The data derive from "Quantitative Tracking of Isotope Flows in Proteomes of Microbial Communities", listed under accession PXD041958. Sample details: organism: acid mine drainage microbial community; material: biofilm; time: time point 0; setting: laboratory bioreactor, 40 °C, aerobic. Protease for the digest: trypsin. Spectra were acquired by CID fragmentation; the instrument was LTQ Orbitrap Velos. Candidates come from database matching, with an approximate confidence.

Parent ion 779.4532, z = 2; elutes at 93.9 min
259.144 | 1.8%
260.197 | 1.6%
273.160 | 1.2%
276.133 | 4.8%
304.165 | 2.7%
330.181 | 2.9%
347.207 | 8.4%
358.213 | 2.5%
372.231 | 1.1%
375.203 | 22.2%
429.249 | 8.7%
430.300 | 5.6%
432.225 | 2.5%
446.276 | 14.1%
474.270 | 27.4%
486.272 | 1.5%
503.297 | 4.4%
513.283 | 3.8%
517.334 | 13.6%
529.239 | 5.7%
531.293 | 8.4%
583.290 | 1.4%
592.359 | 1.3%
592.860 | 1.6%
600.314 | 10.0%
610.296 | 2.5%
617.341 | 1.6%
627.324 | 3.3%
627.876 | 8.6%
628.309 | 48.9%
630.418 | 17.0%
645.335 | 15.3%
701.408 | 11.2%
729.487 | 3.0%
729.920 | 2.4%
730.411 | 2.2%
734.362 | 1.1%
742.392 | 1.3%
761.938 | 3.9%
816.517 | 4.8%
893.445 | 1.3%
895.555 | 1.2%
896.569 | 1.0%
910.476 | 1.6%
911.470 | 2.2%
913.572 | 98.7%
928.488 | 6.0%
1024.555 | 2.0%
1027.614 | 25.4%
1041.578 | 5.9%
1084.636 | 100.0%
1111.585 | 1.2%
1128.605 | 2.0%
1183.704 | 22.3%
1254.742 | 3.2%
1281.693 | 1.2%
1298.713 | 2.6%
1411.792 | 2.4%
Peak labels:
* 260.197 = y2
* 430.300 = y4
* 517.334 = y5
* 630.418 = y6
* 729.487 = y7
* 816.517 = y8
* 913.572 = y9
* 1027.614 = y10
* 1084.636 = y11
* 1183.704 = y12
* 592.359 = y12++
* 1254.742 = y13
* 627.876 = y13++
* 701.408 = y14++
* 729.920 = y15++
* 304.165 = b3
* 375.203 = b4
* 474.270 = b5
* 531.293 = b6
* 645.335 = b7
* 742.392 = b8
* 928.488 = b10
* 1041.578 = b11
* 1128.605 = b12
* 1298.713 = b14
* 1411.792 = b15
* 895.555 = y9-H2O
* 513.283 = b6-H2O
* 627.324 = b7-H2O
* 628.309 = b7-NH3
* 910.476 = b10-H2O
* 911.470 = b10-NH3
* 1024.555 = b11-NH3
* 1111.585 = b12-NH3
* 1281.693 = b14-NH3
* 347.207 = a4
* 446.276 = a5
* 503.297 = a6
* 617.341 = a7
* 276.133 = int GFA
* 592.860 = y12++ 13C
Possible sequences: {"VGFAVGNPSVLSGLLK": 0.99}
Mods: none; Precursor error: -0.5 ppm; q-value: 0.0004